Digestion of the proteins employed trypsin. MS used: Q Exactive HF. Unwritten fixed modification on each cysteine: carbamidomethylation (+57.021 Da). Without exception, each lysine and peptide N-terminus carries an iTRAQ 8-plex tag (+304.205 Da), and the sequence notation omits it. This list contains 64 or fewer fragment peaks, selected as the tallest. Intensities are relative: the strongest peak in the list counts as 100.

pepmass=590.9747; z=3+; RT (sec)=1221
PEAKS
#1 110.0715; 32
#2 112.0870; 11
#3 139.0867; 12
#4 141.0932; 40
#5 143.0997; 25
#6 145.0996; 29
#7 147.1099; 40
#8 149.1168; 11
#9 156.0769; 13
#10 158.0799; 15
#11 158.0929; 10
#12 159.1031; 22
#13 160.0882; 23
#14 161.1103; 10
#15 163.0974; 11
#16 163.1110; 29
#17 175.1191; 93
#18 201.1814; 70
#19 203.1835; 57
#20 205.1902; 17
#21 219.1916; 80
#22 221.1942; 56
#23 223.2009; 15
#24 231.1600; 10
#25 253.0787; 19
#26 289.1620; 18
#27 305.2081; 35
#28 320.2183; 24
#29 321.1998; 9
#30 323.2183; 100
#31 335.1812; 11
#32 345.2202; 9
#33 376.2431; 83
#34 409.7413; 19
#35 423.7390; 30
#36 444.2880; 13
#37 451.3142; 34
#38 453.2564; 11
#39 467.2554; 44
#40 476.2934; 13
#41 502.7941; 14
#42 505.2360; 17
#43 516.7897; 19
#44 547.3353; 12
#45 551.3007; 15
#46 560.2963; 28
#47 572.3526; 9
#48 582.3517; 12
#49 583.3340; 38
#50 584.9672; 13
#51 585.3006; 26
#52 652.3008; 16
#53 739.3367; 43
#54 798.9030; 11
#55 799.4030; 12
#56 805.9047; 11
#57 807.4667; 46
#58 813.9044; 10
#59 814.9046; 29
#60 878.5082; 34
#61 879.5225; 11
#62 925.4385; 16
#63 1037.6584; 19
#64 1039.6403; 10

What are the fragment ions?
112.0870 Imm-R-NH3
158.0929 y1-NH3
175.1191 y1
231.1600 b1++
423.7390 b4++
467.2554 b5++
505.2360 y4
516.7897 b6++
551.3007 b7-H2O++
584.9672 precursor-H2O+++
585.3006 precursor-NH3+++
652.3008 y5
739.3367 y6
798.9030 b11++
799.4030 b11++ isotope
925.4385 y8

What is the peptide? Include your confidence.
1. RQQESVSFTNDR 99%

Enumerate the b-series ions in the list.
b1, b4, b5, b6 and b11.

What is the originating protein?
Putative basement membrane-specific heparan sulfate proteoglycan core protein isoform X11 (C7M84_005268, A0A3R7SUV3), residues 14 to 25.

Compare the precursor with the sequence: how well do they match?
We calculate m/z 590.9727, so the error is +3.4 ppm.